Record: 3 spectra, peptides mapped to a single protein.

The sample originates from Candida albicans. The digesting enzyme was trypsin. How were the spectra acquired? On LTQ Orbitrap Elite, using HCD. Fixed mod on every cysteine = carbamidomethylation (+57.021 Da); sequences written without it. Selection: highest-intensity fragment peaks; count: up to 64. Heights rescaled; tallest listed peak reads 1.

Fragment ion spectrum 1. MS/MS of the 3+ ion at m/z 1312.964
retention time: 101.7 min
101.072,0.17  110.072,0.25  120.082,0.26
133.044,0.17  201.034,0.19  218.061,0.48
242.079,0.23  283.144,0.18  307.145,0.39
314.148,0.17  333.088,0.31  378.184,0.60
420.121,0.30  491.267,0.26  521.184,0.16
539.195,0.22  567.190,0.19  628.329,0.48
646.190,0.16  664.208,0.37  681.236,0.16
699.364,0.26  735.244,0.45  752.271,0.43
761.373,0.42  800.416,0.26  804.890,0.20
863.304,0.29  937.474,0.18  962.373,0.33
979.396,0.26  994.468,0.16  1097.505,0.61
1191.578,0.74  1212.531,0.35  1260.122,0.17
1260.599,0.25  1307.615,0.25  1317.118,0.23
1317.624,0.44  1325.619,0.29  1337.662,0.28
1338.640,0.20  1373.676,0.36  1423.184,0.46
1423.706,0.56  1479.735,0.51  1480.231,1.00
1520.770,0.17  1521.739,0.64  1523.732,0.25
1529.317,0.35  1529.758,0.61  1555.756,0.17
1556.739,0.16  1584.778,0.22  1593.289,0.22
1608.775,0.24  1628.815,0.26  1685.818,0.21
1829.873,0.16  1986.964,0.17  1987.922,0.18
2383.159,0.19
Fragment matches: y2 +CK 307.145 | y3 +A 378.184 | y4 +I 491.267 | y5 +H 628.329 | y6 +A 699.364 | y7 +T 800.416 | y8 +H 937.474 | y9 +C 1097.505 | y10 +D 1212.531 | y11 +L 1325.619 | y13 +PV 1521.739 | y13(2+) 761.373 | y14 +S 1608.775 | y14(2+) 804.890 | y22(2+) 1191.578 | y23(2+) +H 1260.122 | y24(2+) +N 1317.118 | y25(2+) +L 1373.676 | y27(2+) +IV 1479.735 | y30(2+) +AQV 1628.815 | b2 +GC 218.061 | b3 +D 333.088 | b4 +S 420.121 | b5 +F 567.190 | b6 +N 681.236 | b7 +A 752.271 | b9 +QV 979.396 | b14 1555.756 | y11-H2O 1307.615 | y28-NH3(2+) 1520.770 | b6-NH3 664.208 | b7-NH3 735.244 | b8-NH3 863.304 | b9-NH3 962.373 | a5 539.195 | internal PGQ 283.144 | internal NAQ 314.148 | Imm-Q 101.072 | Imm-H 110.072 | Imm-F 120.082 | Imm-C(cam) 133.044 | y24(2+) 13C 1317.624 | y27(2+) 13C 1480.231
Possible identities:
1. GCDSFNAQVIVLNHPGQISAGYSPVLDCHTAHIACK: 99%

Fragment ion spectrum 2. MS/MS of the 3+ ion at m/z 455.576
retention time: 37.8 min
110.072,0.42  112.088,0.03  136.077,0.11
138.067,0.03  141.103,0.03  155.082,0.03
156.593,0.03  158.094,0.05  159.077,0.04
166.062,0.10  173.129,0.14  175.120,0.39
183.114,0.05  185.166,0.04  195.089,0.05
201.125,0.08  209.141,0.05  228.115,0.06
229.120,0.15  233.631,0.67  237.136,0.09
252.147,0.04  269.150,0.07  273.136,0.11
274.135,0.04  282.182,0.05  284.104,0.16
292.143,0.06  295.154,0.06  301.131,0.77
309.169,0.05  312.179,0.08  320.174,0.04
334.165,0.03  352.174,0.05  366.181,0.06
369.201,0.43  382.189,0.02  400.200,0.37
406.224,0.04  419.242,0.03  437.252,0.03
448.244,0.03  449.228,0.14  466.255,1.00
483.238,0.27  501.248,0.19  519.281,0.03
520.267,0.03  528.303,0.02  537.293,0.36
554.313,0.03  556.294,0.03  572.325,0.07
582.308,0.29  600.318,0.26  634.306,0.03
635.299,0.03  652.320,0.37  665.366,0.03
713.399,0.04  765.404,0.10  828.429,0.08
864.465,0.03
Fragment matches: y1 +R 175.120 | y2 +H 312.179 | y2(2+) 156.593 | y3 +G 369.201 | y4 +P 466.255 | y4(2+) 233.631 | y5 +A 537.293 | y5(2+) 269.150 | y6 +D 652.320 | y7 +I 765.404 | y8 +V 864.465 | b2 +YH 301.131 | b3 +V 400.200 | b4 +T 501.248 | b5 +V 600.318 | b6 +I 713.399 | b7 +D 828.429 | y1-NH3 158.094 | y2-NH3 295.154 | y3-NH3 352.174 | y4-H2O 448.244 | y4-NH3 449.228 | y5-NH3 520.267 | y6-H2O 634.306 | y6-NH3 635.299 | b3-H2O 382.189 | b4-H2O 483.238 | b5-H2O 582.308 | a2 273.136 | a5 572.325 | internal PG 155.082 | internal VT-CO 173.129 | internal VT-H2O 183.114 | internal GH 195.089 | internal VT 201.125 | internal HV-CO 209.141 | internal ID 229.120 | internal HV 237.136 | internal PGH 292.143 | internal HVTV 437.252 | Imm-H 110.072 | Imm-R-NH3 112.088 | Imm-Y 136.077
Possible identities:
1. YHVTVIDAPGHR: 99%

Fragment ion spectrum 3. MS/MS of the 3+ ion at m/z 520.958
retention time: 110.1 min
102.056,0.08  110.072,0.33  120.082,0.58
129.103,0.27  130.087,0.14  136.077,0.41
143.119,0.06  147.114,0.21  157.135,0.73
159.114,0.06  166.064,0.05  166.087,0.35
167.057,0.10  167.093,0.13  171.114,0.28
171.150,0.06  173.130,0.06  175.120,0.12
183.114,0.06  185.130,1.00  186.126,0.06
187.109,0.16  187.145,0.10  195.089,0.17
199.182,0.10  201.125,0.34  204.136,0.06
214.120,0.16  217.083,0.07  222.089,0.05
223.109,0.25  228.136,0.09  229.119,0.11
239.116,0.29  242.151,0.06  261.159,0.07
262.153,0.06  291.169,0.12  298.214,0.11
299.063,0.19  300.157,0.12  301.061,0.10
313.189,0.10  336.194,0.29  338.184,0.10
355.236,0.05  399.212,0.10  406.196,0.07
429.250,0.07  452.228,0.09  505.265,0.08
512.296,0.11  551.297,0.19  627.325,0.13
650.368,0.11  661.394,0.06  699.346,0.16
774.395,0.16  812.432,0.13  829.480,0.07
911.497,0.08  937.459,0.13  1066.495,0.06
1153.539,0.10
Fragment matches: y1 +K 147.114 | y2 +G 204.136 | y3 +S 291.169 | y4 +D 406.196 | y5 +V 505.265 | y7 +GH 699.346 | y8 +I 812.432 | y9 +V 911.497 | b2 +TH 239.116 | b3 +V 338.184 | b4 +N 452.228 | b5 +V 551.297 | b6 +V 650.368 | y1-H2O 129.103 | y1-NH3 130.087 | y2-H2O 186.126 | y2-NH3 187.109 | y4-NH3(2+) 195.089 | internal VVV 298.214 | internal VNV 313.189 | Imm-H 110.072
Possible identities:
1. THVNVVVIGHVDSGK: 99%

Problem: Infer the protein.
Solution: Elongation factor 1-alpha 1 (TEF1, P0CY35).

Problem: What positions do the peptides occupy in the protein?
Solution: THVNVVVIGHVDSGK (6-20), YHVTVIDAPGHR (85-96), GCDSFNAQVIVLNHPGQISAGYSPVLDCHTAHIACK (334-369).

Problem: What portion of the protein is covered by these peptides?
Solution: The peptides cover 63 of the 458 residues, i.e. 14%.